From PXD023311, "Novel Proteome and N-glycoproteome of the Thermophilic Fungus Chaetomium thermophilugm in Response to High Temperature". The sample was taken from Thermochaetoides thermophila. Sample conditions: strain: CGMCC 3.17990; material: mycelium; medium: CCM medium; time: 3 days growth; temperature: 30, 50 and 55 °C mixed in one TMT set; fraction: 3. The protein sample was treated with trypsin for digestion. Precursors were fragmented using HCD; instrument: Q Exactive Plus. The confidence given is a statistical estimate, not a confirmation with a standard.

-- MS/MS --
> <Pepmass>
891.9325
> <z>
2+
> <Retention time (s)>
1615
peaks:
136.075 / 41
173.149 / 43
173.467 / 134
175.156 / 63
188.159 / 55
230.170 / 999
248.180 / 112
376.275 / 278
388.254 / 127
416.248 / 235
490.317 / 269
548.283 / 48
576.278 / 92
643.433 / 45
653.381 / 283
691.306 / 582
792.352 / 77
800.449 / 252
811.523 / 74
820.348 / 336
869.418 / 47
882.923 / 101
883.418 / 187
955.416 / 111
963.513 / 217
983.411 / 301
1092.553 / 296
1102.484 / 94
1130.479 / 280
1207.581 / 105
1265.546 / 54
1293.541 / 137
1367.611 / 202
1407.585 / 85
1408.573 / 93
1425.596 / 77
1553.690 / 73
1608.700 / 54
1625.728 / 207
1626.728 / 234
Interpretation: (tmt)-WC(cam)DEYFYNK(tmt)
Confidence: near certain
Other candidates: -
Mods: a TMT 6/10/11-plex tag on the N-terminus, carbamidomethylation on C2 and a TMT 6/10/11-plex tag on K9 | Elemental formula: C78[13C]8H117N15[15N]2O22S | From protein: coproporphyrinogen oxidase (CTHT_0005000, G0RY10) | Position in protein: 200-208 | Precursor neutral mass: 1781.850 Da
Peak annotations:
mz,ion
136.075,Y immonium
230.170,cleaved tag
376.275,y1
388.254,a1
416.248,b1
490.317,y2
548.283,a2
576.278,b2
653.381,y3
691.306,b3
792.352,a4
800.449,y4
820.348,b4
882.923,precursor-H2O^2
883.418,precursor-NH3^2
955.416,a5
963.513,y5
983.411,b5
1092.553,y6
1102.484,a6
1130.479,b6
1207.581,y7
1265.546,a7
1293.541,b7
1367.611,y8
1407.585,b8